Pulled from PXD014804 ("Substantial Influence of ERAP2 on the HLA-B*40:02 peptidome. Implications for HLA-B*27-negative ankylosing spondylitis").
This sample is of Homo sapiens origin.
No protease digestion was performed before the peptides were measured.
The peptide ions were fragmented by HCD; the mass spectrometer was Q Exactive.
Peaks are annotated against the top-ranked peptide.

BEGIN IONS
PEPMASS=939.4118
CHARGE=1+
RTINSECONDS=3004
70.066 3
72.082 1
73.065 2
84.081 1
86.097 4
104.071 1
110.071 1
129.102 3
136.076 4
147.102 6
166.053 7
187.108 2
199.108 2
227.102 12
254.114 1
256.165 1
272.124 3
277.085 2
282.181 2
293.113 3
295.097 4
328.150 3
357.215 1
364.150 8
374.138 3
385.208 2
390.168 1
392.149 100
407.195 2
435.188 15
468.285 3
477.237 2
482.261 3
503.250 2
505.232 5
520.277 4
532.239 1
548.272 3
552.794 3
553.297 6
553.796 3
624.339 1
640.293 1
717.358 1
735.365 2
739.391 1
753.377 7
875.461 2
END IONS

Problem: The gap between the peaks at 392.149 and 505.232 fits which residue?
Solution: A difference of 113.083 is observed; it matches leucine or isoleucine (L/I), residue mass 113.084.

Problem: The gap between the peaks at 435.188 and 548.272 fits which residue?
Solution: A residue mass of 113.084, that of leucine or isoleucine (L/I), matches the observed gap of 113.084.

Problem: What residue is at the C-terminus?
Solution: Methionine [M].

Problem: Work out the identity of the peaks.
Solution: 166.05 = y(1) +M[Oxidation]; 295.10 = y(2) +E; 392.15 = y(3) +P; 505.23 = y(4) +I; 293.11 = b(2) +YE; 364.15 = b(3) +A; 435.19 = b(4) +A; 548.27 = b(5) +I; 277.09 = y(2)-H2O; 328.15 = y(3)-CH4SO; 374.14 = y(3)-H2O; 407.20 = a(4); 520.28 = a(5); 199.11 = int PE-CO; 227.10 = int PE; 254.11 = int EAA-H2O; 256.17 = int AAI; 272.12 = int EAA; 282.18 = int AIP; 385.21 = int EAAI; 70.07 = immonium P; 86.10 = immonium L/I; 136.08 = immonium Y

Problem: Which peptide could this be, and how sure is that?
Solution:
#1 YEAAIPEM[Oxidation] (99%)

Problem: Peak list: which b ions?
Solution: b2, b3, b4 and b5.